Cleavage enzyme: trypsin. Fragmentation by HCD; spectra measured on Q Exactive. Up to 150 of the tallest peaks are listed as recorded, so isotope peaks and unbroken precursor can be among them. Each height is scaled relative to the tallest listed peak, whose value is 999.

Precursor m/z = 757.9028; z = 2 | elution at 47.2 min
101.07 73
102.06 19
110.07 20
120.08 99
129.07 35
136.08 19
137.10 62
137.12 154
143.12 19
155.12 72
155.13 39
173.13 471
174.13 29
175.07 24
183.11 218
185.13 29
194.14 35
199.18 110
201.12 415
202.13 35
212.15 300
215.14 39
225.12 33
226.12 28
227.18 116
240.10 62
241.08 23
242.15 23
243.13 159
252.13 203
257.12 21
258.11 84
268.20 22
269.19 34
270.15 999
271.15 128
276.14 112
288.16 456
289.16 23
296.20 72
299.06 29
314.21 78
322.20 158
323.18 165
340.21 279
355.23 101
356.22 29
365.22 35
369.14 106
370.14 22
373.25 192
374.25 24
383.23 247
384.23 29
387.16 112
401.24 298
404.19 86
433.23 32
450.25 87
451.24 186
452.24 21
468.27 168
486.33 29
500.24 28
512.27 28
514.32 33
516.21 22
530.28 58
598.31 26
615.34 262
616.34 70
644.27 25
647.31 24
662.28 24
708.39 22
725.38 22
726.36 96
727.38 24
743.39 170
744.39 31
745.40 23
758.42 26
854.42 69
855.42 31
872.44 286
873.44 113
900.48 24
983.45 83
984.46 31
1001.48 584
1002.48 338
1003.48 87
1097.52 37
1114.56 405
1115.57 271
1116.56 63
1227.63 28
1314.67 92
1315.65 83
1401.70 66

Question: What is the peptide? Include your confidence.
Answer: ISSLLEEQFQQGK(+8) (99%)

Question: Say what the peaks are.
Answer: Q immonium 101.07; E immonium 102.06; F immonium 120.08; y1-18 137.12; y1 155.13; a2 173.13; a2 iso1 174.13; SS internal 175.07; b2-18 183.11; y2-18 194.14; LL-28 internal 199.18; b2 201.12; b2 iso1 202.13; y2 212.15; LE-28 internal 215.14; LE-18 internal 225.12; LL internal 227.18; EQ-18 internal 240.10; LE internal 243.13; QQ internal 257.12; EQ internal 258.11; b3-18 270.15; b3-18 iso1 271.15; QF internal 276.14; b3 288.16; b3 iso1 289.16; SLL-18 internal 296.20; SLL internal 314.21; y3-18 322.20; y3-17 323.18; y3 340.21; LLE internal 356.22; a4 373.25; a4 iso1 374.25; b4-18 383.23; b4-18 iso1 384.23; b4 401.24; QFQ internal 404.19; y4-18 450.25; y4-17 451.24; y4-17 iso1 452.24; y4 468.27; a5 486.33; LEEQ internal 500.24; b5 514.32; y5-17 598.31; y5 615.34; y5 iso1 616.34; y6-17 726.36; y6 743.39; y6 iso1 744.39; y6 iso2 745.40; y7-18 854.42; y7-18 iso1 855.42; y7 872.44; y7 iso1 873.44; b8 900.48; y8 1001.48; y8 iso1 1002.48; y8 iso2 1003.48; y9-17 1097.52; y9 1114.56; y9 iso1 1115.57; y11 1314.67; y12 1401.70

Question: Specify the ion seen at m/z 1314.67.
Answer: Identity of m/z 1314.67: y11 - the last 11 residues (SLLEEQFQQGK), charge 1+.